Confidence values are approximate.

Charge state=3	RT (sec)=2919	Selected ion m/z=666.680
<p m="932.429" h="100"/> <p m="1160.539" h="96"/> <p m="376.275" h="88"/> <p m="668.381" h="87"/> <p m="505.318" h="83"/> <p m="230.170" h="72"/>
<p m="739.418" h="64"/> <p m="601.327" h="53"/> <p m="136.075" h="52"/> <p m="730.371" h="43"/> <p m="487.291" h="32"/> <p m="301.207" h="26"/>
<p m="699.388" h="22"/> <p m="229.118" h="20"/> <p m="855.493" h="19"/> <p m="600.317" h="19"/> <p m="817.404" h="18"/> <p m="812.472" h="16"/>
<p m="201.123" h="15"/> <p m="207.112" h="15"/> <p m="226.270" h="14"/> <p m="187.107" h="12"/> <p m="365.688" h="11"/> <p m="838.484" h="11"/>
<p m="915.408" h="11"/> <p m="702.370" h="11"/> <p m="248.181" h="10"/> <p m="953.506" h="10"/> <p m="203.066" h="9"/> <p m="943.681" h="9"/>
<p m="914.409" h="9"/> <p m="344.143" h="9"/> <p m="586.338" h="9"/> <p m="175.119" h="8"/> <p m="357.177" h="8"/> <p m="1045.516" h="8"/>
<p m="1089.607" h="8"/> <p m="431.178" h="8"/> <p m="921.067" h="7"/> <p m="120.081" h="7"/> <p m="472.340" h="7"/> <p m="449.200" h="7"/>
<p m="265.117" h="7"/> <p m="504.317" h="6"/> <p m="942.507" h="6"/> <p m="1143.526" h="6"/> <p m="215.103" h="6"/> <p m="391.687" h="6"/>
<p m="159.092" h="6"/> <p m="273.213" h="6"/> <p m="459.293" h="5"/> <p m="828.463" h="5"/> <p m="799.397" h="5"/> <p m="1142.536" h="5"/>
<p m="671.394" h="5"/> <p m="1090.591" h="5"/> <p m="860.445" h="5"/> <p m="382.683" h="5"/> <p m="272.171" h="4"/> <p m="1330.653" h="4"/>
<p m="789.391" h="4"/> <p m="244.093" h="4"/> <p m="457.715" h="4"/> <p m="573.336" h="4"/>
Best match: [TMT6plex]-AWNESDLDVAYEK[TMT6plex], probability 99%
PTMs: a TMT 6/10/11-plex tag on the N-terminus and a TMT 6/10/11-plex tag on K13
Formula: C84[13C]8H138N18[15N]2O29
Calculated mass: 1997.0148 Da
From protein: RelA-associated inhibitor (PPP1R13L, Q8WUF5)
Precursor neutral mass: 1997.018 Da
Annotated peaks: 136.075 immonium Y | 159.092 immonium W | 187.107 internal DV-CO | 201.123 internal DL-CO | 203.066 internal SD | 215.103 internal DV | 229.118 internal DL | 230.170 whole tag | 244.093 internal NE | 273.213 a1 | 301.207 b1 | 344.143 internal DLD | 376.275 y1 | 431.178 internal SDLD | 449.200 internal DVAY | 459.293 a2 | 487.291 b2 | 505.318 y2 | 573.336 a3 | 601.327 b3 | 668.381 y3 | 730.371 b4 | 739.418 y4 | 799.397 b5-H2O | 817.404 b5 | 838.484 y5 | 915.408 b6-NH3 | 932.429 b6 | 953.506 y6 | 1045.516 b7 | 1142.536 b8-H2O | 1160.539 b8 | 1330.653 b10

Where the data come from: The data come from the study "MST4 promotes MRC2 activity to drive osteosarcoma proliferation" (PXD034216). The biological material was derived from Homo sapiens. Enzymatic digestion was performed using trypsin. Spectra were acquired by HCD fragmentation; the instrument was Orbitrap Fusion.